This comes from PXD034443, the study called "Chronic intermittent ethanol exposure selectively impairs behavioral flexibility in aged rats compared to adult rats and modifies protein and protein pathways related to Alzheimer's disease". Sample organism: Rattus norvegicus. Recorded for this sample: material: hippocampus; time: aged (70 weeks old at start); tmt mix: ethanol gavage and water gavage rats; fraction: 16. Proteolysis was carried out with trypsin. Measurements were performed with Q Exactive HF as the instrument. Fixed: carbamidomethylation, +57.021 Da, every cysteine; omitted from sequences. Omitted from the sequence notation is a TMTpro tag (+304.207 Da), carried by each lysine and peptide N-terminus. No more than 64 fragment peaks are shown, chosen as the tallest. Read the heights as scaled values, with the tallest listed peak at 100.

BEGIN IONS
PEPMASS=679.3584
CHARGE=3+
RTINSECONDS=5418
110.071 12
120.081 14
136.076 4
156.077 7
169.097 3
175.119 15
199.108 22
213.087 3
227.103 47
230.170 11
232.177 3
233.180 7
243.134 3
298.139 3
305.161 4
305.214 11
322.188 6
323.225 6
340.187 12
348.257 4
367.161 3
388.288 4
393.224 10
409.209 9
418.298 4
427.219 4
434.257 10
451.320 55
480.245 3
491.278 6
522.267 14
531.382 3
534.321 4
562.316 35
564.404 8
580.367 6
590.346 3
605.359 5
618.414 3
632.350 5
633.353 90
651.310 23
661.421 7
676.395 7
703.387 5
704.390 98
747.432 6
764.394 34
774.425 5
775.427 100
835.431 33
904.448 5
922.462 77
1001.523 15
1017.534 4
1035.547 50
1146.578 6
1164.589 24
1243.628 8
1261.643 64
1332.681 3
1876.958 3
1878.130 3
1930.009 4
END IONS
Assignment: EGAAAAPELSALEEAFR - 0.99
Chemical formula: C83[13C]7H143N21[15N]2O30 | Explained intensity: 82% | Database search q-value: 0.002 | Protein: Tubulin polymerization-promoting protein (Tppp, D3ZQL7) | Protein's organism: Rattus norvegicus | Residues the ladder does not order: none
Fragment matches: 175.119 [y1], 322.188 [y2], 393.224 [y3], 522.267 [y4], 651.310 [y5], 764.394 [y6], 835.431 [y7], 922.462 [y8], 1035.547 [y9], 1164.589 [y10], 1261.643 [y11], 1332.681 [y12], 434.257 [b1], 491.278 [b2], 562.316 [b3], 633.353 [b4], 704.390 [b5], 775.427 [b6], 1001.523 [b8], 305.161 [y2-NH3], 904.448 [y8-H2O], 1017.534 [y9-H2O], 1146.578 [y10-H2O], 1243.628 [y11-H2O], 534.321 [a3], 605.359 [a4], 676.395 [a5], 747.432 [a6], 169.097 [internal AP], 199.108 [internal PE-CO], 227.103 [internal PE], 243.134 [internal EL], 298.139 [internal APE], 340.187 [internal PEL], 427.219 [internal PELS], 120.081 [imm. F], 305.214 [cleaved tag]